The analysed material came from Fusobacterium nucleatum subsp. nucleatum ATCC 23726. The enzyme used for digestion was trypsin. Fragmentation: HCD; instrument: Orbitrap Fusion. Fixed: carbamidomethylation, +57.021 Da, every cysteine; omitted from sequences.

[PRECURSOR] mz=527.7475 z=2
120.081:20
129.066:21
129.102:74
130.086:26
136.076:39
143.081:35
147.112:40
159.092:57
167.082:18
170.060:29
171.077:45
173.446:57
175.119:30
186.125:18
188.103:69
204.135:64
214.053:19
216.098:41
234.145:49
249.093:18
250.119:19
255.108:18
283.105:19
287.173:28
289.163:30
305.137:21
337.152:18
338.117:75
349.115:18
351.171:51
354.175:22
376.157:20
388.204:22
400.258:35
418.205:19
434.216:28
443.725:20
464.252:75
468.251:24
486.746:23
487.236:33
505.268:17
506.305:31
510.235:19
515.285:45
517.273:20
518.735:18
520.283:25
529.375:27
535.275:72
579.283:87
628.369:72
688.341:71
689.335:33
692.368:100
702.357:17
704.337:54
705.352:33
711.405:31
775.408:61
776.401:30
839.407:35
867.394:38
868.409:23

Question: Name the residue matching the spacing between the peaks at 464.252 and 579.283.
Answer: The gap comes to 115.031. The residue that fits is aspartate (D), residue mass 115.027.

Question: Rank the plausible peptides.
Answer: NTM[+15.9949]LDLM[+15.9949]GK [99%]

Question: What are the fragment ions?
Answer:
m/z 147.112: y1
m/z 204.135: y2
m/z 351.171: y3
m/z 464.252: y4
m/z 579.283: y5
m/z 692.368: y6
m/z 839.407: y7
m/z 216.098: b2
m/z 704.337: b6
m/z 129.102: y1-H2O
m/z 130.086: y1-NH3
m/z 186.125: y2-H2O
m/z 287.173: y3-CH4SO
m/z 400.258: y4-CH4SO
m/z 515.285: y5-CH4SO
m/z 628.369: y6-CH4SO
m/z 775.408: y7-CH4SO
m/z 188.103: a2
m/z 376.157: internal-M[+15.9949]LD

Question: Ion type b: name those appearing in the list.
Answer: b2 and b6.

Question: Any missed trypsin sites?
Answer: It has none.

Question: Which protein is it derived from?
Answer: arsenite-transporting ATPase (HMPREF0397_1651, D5REL6), residues 83 to 91.